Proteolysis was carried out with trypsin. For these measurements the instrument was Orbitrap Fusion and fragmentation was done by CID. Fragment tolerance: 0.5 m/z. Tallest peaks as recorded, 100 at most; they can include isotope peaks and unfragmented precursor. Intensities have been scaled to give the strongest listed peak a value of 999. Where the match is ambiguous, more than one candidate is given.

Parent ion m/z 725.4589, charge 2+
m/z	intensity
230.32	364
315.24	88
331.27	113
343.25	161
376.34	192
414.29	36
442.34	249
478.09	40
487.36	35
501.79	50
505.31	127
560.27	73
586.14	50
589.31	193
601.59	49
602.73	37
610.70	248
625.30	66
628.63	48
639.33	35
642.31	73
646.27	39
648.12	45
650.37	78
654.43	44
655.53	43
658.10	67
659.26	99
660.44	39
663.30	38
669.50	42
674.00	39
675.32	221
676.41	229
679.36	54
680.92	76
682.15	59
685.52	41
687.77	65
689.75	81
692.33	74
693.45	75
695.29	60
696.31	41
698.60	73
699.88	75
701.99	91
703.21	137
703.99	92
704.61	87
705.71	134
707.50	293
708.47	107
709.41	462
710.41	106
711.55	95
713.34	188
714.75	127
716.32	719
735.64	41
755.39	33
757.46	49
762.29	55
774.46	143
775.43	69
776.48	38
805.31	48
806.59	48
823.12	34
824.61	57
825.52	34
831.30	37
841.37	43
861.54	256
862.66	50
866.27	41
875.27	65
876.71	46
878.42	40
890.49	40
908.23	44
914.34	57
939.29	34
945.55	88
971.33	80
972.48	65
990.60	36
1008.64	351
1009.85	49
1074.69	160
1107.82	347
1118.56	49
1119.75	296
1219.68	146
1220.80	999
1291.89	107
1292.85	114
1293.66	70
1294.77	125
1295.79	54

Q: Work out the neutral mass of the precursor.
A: With 1.00728 as the proton mass, (m/z − 1.00728) × 2 = 1448.903 Da.

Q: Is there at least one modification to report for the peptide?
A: Yes, the peptide is modified: a TMT 6/10/11-plex tag on the N-terminus, acetylation on K6 and a TMT 6/10/11-plex tag on K8.

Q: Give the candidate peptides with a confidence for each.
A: (tmt)-IVFSVK(ac)EK(tmt)
ID confidence: firm, 99%

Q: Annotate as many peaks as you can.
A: 315.24 -> a1, 343.25 -> b1, 376.34 -> y1, 414.29 -> a2, 442.34 -> b2, 487.36 -> y2-H2O, 505.31 -> y2, 589.31 -> b3, 675.32 -> y3, 676.41 -> b4, 716.32 -> prec-H2O^2, 774.46 -> y4, 861.54 -> y5, 862.66 -> y5 13C, 945.55 -> b6, 990.60 -> y6-H2O, 1008.64 -> y6, 1074.69 -> b7, 1107.82 -> y7